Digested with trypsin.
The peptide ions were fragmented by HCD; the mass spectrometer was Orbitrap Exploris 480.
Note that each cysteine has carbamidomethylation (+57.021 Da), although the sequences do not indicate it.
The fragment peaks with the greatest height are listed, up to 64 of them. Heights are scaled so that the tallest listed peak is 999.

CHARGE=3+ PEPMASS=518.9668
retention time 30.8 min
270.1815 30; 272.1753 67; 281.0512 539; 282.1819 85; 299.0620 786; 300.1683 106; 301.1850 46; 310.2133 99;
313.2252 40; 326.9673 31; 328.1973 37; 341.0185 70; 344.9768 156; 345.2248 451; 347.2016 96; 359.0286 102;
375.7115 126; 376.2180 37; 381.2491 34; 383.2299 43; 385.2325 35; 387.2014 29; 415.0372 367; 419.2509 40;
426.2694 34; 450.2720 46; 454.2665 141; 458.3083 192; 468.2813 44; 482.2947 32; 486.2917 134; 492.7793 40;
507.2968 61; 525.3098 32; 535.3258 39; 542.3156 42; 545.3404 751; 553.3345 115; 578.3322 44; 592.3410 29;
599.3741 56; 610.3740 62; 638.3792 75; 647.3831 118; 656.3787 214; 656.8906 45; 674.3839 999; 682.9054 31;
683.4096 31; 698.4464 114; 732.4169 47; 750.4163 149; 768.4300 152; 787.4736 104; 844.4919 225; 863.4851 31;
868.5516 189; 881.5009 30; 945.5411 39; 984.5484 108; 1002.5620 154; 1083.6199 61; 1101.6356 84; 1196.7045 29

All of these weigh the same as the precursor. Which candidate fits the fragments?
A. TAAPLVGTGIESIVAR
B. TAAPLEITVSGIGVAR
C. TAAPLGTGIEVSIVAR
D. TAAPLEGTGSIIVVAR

A, namely TAAPLVGTGIESIVAR. Count the b and y ions that match: 14 for A, 4 for B, 6 for C and 4 for D.

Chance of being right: 99%
Assigned peaks: {"int(LVG)": 270.1815, "int(APL)": 282.1819, "int(PLV)": 310.2133, "y3-NH3": 328.1973, "y3": 345.2248, "int(APLV)": 381.2491, "y7-H2O^2+": 385.2325, "a5": 426.2694, "b5": 454.2665, "y4": 458.3083, "int(PLVGT)": 468.2813, "y10-H2O^2+": 492.7793, "b6-H2O": 535.3258, "y11-H2O^2+": 542.3156, "y5": 545.3404, "b6": 553.3345, "b7-H2O": 592.3410, "y13-H2O^2+": 647.3831, "y13^2+": 656.3787, "y6": 674.3839, "y14-H2O^2+": 682.9054, "y14-H2O^2+ isotope": 683.4096, "b9-H2O": 750.4163, "b9": 768.4300, "y7": 787.4736, "y8": 844.4919, "b10-H2O": 863.4851, "b10": 881.5009, "y9": 945.5411, "y10-H2O": 984.5484, "y10": 1002.5620, "y11-H2O": 1083.6199, "y11": 1101.6356, "y12-H2O": 1196.7045}